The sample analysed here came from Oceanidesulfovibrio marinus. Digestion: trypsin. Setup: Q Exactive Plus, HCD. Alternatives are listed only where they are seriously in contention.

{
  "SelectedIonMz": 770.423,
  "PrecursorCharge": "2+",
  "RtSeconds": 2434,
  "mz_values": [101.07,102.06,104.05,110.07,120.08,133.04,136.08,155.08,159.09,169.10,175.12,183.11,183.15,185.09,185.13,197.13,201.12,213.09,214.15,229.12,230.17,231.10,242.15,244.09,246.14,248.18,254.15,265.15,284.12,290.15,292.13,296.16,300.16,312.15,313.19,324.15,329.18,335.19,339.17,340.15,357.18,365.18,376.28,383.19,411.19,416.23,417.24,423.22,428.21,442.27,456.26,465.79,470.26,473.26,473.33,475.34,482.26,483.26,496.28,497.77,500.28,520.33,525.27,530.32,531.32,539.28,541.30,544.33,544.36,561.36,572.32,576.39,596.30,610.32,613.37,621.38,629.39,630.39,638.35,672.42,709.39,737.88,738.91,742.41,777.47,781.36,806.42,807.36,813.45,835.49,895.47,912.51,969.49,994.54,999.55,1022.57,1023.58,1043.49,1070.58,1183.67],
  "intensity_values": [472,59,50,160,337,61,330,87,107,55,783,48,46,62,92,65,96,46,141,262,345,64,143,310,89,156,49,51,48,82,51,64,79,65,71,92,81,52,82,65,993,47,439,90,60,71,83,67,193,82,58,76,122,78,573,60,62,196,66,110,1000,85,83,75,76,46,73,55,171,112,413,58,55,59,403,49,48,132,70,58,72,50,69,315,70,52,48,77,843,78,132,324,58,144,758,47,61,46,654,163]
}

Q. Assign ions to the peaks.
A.
imm. Q	101.07
imm. E	102.06
y1	175.12
int. LA	185.13
a2	201.12
int. QL-28	214.15
b2	229.12
int. QL	242.15
int. DQ	244.09
y2	290.15
int. VAE	300.16
int. QLA	313.19
a3	329.18
b3-18	339.17
b3-17	340.15
b3	357.18
int. DQLA	428.21
a4	442.27
b4	470.26
y4-17	483.26
y4	500.28
b5	541.30
b6-18	610.32
y5	613.37
b7-18	709.39
y6	742.41
y7	813.45
y8	912.51
y9	999.55
y10	1070.58
y11	1183.67

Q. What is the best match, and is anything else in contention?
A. {"LDQLASVAEIPIDR": 0.99}

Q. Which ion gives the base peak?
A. The m/z 500.28 peak is y4, meaning the last 4 residues (PIDR), charge 1+.